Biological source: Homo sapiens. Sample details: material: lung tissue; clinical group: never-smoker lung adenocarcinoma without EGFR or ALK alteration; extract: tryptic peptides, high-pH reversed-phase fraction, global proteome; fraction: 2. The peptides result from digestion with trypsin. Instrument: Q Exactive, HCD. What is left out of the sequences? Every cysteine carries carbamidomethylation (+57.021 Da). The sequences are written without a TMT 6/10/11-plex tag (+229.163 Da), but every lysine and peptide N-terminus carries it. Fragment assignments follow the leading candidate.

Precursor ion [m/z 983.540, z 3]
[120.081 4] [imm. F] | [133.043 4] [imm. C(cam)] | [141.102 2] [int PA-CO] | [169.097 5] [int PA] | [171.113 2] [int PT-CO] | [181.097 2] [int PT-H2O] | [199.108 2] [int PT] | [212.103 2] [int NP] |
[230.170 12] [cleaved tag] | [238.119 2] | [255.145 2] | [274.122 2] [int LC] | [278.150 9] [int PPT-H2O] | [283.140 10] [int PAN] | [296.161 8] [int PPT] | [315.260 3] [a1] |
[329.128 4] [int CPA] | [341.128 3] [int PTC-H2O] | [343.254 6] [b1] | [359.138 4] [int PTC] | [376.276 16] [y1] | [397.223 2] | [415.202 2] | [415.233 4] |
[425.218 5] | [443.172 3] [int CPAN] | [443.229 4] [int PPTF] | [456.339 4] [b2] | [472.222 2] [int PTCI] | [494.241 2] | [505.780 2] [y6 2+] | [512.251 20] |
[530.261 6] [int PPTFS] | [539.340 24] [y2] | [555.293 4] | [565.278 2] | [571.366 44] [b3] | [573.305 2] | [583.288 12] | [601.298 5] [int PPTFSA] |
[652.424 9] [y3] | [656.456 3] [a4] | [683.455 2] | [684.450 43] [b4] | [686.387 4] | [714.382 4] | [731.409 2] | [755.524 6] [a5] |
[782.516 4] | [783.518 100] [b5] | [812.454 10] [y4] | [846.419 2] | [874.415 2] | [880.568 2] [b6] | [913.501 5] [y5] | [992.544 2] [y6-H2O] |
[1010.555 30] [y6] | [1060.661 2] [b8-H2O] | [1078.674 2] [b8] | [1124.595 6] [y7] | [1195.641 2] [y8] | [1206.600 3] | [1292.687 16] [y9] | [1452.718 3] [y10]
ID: ILDIVPPTFSALCPANPTCIYK, 0.99
Modified residues: only the fixed ones
Chemical formula: C130[13C]8H220N28[15N]2O36S2
Theoretical neutral mass: 2947.5957 Da
Cleavages seen: 17 of 21
Protein match: Nuclear cap-binding protein subunit 1 (NCBP1, Q09161)
Protein positions: 465-486
Residues the ladder does not order: P7-T8, F9-L12